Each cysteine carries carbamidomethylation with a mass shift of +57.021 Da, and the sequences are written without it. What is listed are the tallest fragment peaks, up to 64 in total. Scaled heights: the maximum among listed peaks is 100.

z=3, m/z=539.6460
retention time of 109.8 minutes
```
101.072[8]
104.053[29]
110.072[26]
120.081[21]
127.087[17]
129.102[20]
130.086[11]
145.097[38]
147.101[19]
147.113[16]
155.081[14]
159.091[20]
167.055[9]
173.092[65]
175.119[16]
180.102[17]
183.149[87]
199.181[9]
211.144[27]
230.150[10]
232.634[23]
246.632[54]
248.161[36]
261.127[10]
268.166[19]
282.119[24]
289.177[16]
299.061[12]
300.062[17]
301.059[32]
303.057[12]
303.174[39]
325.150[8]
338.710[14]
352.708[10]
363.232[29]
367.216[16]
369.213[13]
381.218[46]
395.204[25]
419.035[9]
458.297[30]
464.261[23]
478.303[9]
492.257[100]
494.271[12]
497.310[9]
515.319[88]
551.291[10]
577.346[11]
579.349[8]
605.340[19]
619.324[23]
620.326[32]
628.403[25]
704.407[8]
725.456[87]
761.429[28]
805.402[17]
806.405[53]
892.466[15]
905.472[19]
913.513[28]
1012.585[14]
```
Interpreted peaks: 492.257 (b5), 515.319 (y5), 725.456 (y7), 183.149 (a2), 246.632 (b5^2+), 381.218 (b8^2+), 303.174 (b6^2+), 248.161 (y2), 458.297 (y4), 363.232 (y7^2+), 104.053 (immonium M), 761.429 (b8), 913.513 (y9), 211.144 (b2), 110.072 (immonium H), 395.204 (int. LSGH), 628.403 (y6), 282.119 (int. SGH), 464.261 (a5), 129.102 (y1-H2O), 605.340 (b6), 268.166 (int. PIG), 127.087 (int. GP-CO), 147.113 (y1), 892.466 (b9), 1012.585 (y10), 155.081 (int. GP), 369.213 (int. GPLT), 130.086 (y1-NH3), 577.346 (a6), 352.708 (b7^2+), 230.150 (y2-H2O), 497.310 (y5-H2O), 478.303 (int. PIGPL), 579.349 (int. PIGPLT), 704.407 (b7)
Putative peptide: PLSGHLVGMPIGPLTK - very strong, 99%
Theoretical neutral mass: 1615.9120 Da
Error: +2.6 ppm
Matched intensity: 66%
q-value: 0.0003
Neutral mass: 1615.916 Da
Residues whose order the peaks leave open: P1-L2, S3-H5, P13-L14

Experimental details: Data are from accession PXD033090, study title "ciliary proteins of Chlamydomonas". Origin (species): Chlamydomonas reinhardtii. Sample details: strain: 21gr (CC-1690, mt+); genotype: wild type; material: cilia. Protein cleavage by trypsin. How were the spectra acquired? On Q Exactive HF, using HCD.